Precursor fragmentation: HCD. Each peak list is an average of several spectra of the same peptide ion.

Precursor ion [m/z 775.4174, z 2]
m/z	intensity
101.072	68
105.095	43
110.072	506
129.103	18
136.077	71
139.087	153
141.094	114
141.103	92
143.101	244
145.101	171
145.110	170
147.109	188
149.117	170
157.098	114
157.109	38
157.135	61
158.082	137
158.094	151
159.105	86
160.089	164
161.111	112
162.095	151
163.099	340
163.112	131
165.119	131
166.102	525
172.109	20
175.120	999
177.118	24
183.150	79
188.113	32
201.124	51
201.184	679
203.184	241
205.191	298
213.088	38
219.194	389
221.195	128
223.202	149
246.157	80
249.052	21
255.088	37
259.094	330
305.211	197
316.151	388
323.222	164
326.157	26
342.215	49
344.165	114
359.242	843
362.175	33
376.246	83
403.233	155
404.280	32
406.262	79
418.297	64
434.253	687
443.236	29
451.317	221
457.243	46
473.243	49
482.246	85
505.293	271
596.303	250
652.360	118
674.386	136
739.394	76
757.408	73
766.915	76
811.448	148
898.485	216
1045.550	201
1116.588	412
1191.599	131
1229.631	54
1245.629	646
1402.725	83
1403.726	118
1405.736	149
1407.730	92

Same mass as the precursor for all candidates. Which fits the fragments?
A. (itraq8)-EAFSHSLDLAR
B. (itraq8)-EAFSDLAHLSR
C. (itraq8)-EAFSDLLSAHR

A. Matched b and y ions by option: 15 for A, 9 for B and 9 for C.

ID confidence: 99%
Fragment ions: 110.072 immonium H | 157.109 y(1)-H2O+ | 158.094 y(1)-NH3+ | 175.120 y(1)+ | 246.157 y(2)+ | 305.211 whole tag | 316.151 SLD internal | 342.215 y(3)-NH3+ | 359.242 y(3)+ | 406.262 a(1)+ | 434.253 b(1)+ | 457.243 y(4)-NH3+ | 473.243 b(6)-H2O++ | 482.246 b(6)++ | 505.293 b(2)+ | 596.303 b(8)++ | 652.360 b(3)+ | 674.386 y(6)+ | 739.394 b(4)+ | 766.915 prec-NH3++ | 811.448 y(7)+ | 898.485 y(8)+ | 1045.550 y(9)+ | 1116.588 y(10)+ | 1191.599 b(8)+